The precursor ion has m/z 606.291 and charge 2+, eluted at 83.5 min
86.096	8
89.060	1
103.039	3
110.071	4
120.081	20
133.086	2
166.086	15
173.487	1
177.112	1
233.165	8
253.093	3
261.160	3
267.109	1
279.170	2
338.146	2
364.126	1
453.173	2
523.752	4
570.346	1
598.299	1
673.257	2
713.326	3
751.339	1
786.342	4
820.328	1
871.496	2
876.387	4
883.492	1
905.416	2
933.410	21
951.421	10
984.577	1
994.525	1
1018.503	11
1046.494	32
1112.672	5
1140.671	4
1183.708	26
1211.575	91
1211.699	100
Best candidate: FLAEHDYGLF
Confidence: high
Mods: none
Theoretical neutral mass: 1210.5659 Da
Matched intensity: 60%
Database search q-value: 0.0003
From protein: Protein virilizer homolog (VIRMA, Q69YN4)
Protein positions: 1353-1362
Protein's organism: Homo sapiens
Neutral mass: 1210.567 Da
Order taken from the database: F1-L2, A3-E4
Peak annotations: 86.096 immonium L/I; 110.071 immonium H; 120.081 immonium F; 166.086 y1; 233.165 a2; 261.160 b2; 279.170 y2; 338.146 internal-AEH; 453.173 internal-AEHD; 523.752 b9^2; 598.299 b5; 713.326 b6; 751.339 y6; 876.387 b7; 905.416 a8; 933.410 b8; 951.421 y8; 1018.503 a9; 1046.494 b9; 1211.575 p

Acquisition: organism=Homo sapiens. The study characterises the HLA class I immunopeptidome of an Ewing sarcoma cell line expressing HLA-A*02:01 to find presented epitopes of the tumour-associated antigen LOXHD1. Cells were analysed before and after interferon gamma exposure, and the eluted peptides were fractionated into pools before LC-MS. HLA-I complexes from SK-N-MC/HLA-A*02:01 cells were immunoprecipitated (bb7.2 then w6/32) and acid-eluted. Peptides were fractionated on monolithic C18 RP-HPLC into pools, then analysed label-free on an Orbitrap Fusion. The sample: run type: fraction series; strain: SK-N-MC expressing HLA-A*02:01; material: cells; health: Ewing sarcoma; treatment: untreated; extract: HLA class I peptides (bb7.2 immunoprecipitation); fraction: 1. Proteolytic digestion was not part of the sample preparation. MS/MS acquired on Orbitrap Fusion.